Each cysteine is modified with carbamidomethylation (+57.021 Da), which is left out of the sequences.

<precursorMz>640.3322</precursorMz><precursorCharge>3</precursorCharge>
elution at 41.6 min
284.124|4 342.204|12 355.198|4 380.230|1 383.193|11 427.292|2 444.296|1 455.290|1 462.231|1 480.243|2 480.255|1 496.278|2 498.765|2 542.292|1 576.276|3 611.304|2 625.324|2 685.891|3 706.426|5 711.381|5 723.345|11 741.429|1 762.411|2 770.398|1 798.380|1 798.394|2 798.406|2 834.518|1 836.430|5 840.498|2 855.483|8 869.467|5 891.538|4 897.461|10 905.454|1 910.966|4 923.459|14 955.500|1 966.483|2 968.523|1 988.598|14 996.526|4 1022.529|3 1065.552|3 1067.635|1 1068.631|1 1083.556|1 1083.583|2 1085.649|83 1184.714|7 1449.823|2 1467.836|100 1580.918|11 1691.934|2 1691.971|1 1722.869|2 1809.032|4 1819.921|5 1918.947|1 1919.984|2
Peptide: VPTRQEWVSIFNNSNK [almost certain, 99%]
Formula: C85H131N25O26
Error: +2.6 ppm
Bond coverage: 9 of 15
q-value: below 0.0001
Precursor neutral mass: 1917.975 Da
Residues whose order the peaks leave open: T3-E6, N13-K16
Peak labels: 923.46 = y8, 723.35 = y6, 897.46 = b7, 869.47 = a7, 711.38 = b6, 1819.92 = y15, 836.43 = y7, 996.53 = b8, 1065.55 = b9-18, 576.28 = y5, 1022.53 = y9, 1722.87 = y14, 498.77 = b8^2+, 1083.56 = b9, 542.29 = b9^2+, 462.23 = y4, 905.45 = y8-18

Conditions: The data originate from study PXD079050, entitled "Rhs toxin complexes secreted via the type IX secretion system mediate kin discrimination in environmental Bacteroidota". Sampled organism(s): Chryseobacterium nematophagum. Conditions of this sample: material: culture supernatant (secreted proteins); genotype: wild type; time: overnight culture; extract: TCA precipitation. Enzyme used for proteolysis: trypsin. MS instrument: timsTOF HT.